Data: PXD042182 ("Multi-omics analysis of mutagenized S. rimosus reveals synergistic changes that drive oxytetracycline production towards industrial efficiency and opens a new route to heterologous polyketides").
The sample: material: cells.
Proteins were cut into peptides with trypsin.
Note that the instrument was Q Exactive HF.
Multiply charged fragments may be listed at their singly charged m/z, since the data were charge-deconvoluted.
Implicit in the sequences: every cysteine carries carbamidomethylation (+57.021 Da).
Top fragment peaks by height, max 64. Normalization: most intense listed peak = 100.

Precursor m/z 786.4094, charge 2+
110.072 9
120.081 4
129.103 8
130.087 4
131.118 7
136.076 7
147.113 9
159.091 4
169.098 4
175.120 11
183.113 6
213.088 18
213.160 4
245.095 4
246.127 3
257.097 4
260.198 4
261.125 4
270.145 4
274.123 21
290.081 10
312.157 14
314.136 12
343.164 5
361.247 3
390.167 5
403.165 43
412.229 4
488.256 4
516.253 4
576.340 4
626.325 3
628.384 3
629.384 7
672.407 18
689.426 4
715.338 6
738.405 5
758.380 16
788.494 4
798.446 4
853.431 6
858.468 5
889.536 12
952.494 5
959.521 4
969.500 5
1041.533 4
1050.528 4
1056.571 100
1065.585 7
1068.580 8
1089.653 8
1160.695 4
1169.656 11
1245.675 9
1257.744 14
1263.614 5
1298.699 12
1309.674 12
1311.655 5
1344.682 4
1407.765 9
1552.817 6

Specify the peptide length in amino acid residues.
Peptide length = 14 residues.

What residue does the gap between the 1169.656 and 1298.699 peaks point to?
The peaks are 129.043 apart, matching glutamate (E) with residue mass 129.043.

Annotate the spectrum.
[(1056.57, "y10+"), (403.17, "b3+"), (274.12, "b2+"), (672.41, "y6+"), (1298.70, "y12+"), (1169.66, "y11+"), (175.12, "y1+"), (290.08, "int. CE"), (858.47, "y8+"), (488.26, "a4+"), (516.25, "b4+"), (959.52, "y9+"), (270.15, "int. PTA"), (213.16, "int. LV"), (246.13, "a2+")]

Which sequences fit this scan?
ICELPTADGELVVR (0.99)

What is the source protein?
6-phosphogluconolactonase (pgl1, A0ABY3YUQ4), residues 173 to 186.

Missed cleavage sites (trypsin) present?
No missed sites.

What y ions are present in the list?
y1, y6, y8, y9, y10, y11 and y12.

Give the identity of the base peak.
m/z 1056.571 = y10+; the last 10 residues (PTADGELVVR), charge 1+.